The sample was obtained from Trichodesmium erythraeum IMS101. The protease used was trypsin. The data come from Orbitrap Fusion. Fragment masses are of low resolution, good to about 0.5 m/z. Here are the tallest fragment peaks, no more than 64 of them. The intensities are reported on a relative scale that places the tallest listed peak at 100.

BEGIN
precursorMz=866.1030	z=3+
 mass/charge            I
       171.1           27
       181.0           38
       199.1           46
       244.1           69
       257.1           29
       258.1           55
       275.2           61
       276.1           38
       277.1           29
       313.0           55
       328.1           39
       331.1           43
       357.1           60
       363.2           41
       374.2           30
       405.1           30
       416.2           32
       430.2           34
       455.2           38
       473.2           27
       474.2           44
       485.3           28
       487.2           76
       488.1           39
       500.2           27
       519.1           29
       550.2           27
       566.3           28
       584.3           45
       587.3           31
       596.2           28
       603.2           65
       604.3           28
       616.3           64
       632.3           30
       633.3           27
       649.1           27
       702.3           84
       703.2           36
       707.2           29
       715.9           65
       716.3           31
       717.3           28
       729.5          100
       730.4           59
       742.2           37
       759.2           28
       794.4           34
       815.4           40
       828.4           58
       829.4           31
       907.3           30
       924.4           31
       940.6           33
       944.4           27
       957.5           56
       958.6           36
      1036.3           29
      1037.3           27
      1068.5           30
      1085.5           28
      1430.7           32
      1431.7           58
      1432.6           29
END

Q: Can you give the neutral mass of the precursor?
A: Result 2595.287 Da; calc: (m/z − 1.00728) × 3.

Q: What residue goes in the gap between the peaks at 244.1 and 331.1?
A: Difference 87.0, in line with serine (S) (residue mass 87.0).

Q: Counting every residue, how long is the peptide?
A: Residue count: 22.

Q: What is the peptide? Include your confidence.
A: DQSFNGQFEIPTFQEVIELVQK
How sure: very strong, 99%

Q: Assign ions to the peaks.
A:
729.5	y6+
487.2	y4+
244.1	b2+
715.9	y12++
616.3	y5+
275.2	y2+
730.4	y6+ M+1
828.4	y7+
957.5	y8+
331.1	b3+
958.6	y8+ M+1
1430.7	y12+
829.4	y7+ M+1
924.4	b8+
907.3	b8-NH3+
1068.5	y9-NH3+
374.2	y3+
632.3	b11++
257.1	y2-H2O+
1036.3	b9-NH3+
1085.5	y9+
759.2	b7-H2O+
649.1	b6+

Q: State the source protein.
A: glycerophosphodiester phosphodiesterase (Tery_2777, Q110W5), residues 285 to 306.

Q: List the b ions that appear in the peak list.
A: b2, b3, b6, b8 and b11.